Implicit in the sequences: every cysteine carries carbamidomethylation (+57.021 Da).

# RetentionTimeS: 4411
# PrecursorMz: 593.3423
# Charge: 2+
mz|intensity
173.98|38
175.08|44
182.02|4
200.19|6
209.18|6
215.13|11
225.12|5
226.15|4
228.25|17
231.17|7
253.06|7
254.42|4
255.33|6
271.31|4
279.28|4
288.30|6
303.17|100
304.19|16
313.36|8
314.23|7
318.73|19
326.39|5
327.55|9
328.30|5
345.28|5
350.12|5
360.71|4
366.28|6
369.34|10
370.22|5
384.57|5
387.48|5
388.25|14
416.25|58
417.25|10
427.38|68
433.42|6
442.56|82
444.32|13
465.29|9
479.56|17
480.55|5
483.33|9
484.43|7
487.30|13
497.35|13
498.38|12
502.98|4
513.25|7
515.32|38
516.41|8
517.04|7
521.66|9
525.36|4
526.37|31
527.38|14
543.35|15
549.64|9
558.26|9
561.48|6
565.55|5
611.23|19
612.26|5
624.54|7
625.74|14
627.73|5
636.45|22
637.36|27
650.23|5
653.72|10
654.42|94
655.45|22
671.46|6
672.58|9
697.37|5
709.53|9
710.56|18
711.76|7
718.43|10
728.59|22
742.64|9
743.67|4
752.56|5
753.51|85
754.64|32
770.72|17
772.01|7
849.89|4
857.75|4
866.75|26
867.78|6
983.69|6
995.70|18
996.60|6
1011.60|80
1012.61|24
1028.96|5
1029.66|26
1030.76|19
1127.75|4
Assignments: 175.08 (y1 +R); 444.32 (y3 +LR); 543.35 (y4 +V); 671.46 (y5 +Q); 442.56 (y7^2 +LV); 1012.61 (y8 +E); 173.98 (b1 +[+42.0106]-M); 303.17 (b2 +E); 416.25 (b3 +L); 515.32 (b4 +V); 1011.60 (b8); 525.36 (y4-H2O); 526.37 (y4-NH3); 654.42 (y5-NH3); 752.56 (y6-H2O); 753.51 (y6-NH3); 388.25 (a3); 487.30 (a4); 497.35 (b4-H2O or b8-H2O^2); 417.25 (b3 isotope); 516.41 (b4 isotope); 527.38 (y4-NH3 isotope); 655.45 (y5-NH3 isotope); 754.64 (y6-NH3 isotope)
Possible sequences:
- [+42.0106]-MELVQVLRR	0.99
Modified residues: acetylation on the N-terminus
Formula: C51H92N16O14S
Backbone bonds with an ion: 7 of 8
Residues whose order the peaks leave open: L7-R8

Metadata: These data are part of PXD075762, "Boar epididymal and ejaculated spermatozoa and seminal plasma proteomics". The sample analysed here came from Sus scrofa domesticus. The study characterises the proteomes of boar epididymal spermatozoa, ejaculated spermatozoa and seminal plasma to identify seminal plasma proteins bound to ejaculated sperm. Pooled samples from several boars were separated by SDS-PAGE into 20 gel bands each, and each band was analysed by nanoLC-MS/MS, in technical triplicate for the sperm samples. Enzyme used for proteolysis: trypsin. How were the spectra acquired? On LTQ Orbitrap Velos, using CID. Low-resolution MS/MS; allow 0.5 m/z on fragment masses.